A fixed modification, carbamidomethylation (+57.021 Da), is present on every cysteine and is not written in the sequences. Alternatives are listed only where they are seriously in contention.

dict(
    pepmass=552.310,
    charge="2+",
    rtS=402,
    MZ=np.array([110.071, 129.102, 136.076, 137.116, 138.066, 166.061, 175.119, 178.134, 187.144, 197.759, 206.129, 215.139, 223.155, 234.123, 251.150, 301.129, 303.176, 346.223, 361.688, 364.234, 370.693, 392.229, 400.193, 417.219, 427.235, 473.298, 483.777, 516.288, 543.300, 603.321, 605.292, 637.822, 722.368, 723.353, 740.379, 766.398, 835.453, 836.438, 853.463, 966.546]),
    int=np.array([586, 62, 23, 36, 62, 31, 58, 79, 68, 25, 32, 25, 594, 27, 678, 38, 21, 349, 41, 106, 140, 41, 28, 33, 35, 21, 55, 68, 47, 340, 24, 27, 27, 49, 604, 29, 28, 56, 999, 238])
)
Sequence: HLLHSVNQR, 0.90
Intensity explained: 89%
Bonds covered: 8 of 8
Source protein: Kelch domain-containing protein 2 (KLHDC2, Q9Y2U9)
Residues: 389-397
Order taken from the database: none
Peak identities:
  110.071 H immonium
  175.119 y1
  223.155 a2
  251.150 b2
  303.176 y2
  346.223 b3-H2O
  361.688 y6-H2O++
  364.234 b3
  370.693 y6++
  400.193 y3-NH3
  417.219 y3
  427.235 y7++
  483.777 y8++
  516.288 y4
  543.300 precursor-H2O++
  603.321 y5
  722.368 y6-H2O
  723.353 y6-NH3
  740.379 y6
  835.453 y7-H2O
  836.438 y7-NH3
  853.463 y7
  966.546 y8

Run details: The biological source of the sample is Homo sapiens. Recorded for this sample: strain: HEK293; material: cells; extract: total proteome; method: SILAC labelling; fraction: 03. Proteins were proteolysed with trypsin. Note that fragmentation was by HCD.